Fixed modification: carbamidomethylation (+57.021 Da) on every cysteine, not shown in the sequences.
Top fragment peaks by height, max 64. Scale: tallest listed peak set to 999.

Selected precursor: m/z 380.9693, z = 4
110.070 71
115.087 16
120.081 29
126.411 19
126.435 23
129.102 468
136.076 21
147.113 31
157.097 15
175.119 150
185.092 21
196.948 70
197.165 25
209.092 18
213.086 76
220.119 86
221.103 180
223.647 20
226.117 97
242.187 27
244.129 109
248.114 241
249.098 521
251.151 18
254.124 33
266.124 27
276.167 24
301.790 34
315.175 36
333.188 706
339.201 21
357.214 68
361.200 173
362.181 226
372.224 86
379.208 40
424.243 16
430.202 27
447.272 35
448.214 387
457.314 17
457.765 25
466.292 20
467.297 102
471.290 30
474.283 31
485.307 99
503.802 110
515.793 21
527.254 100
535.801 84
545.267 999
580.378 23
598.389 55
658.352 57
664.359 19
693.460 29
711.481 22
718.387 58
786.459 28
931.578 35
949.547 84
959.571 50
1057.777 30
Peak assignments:
  175.119 y1 +R
  276.167 y2 +T
  333.188 y3 +G
  448.214 y4 +D
  545.267 y5 +P
  658.352 y6 +I
  266.124 b2 +QH
  379.208 b3 +I
  315.175 y3-H2O
  430.202 y4-H2O
  527.254 y5-H2O
  248.114 b2-H2O
  249.098 b2-NH3
  361.200 b3-H2O
  362.181 b3-NH3
  474.283 b4-H2O
  718.387 b6-NH3
  959.571 b8-NH3
  185.092 int(PD-CO)
  213.086 int(PD)
  242.187 int(IK)
  244.129 int(KD)
  251.151 int(HI)
  357.214 int(IKD)
  372.224 int(KDK)
  485.307 int(IKDK)
  110.070 immonium H
Likeliest peptide: QHIIKDKIPDGTR (confidence 0.99)
Chemical formula: C66H113N21O20 | Matched intensity: 69% | Taxon: Sordaria macrospora | Order not fixed by the main ion series: Q1-H2, I4-K7

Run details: The sample was sourced from Sordaria macrospora. The sample: strain: R19027 (wild type); genotype: wild type; genome: PRJNA391581; material: mycelium; time: 7 days; medium: BMM liquid medium; method: trypsin digestion, pH 8. Proteins were proteolysed with trypsin.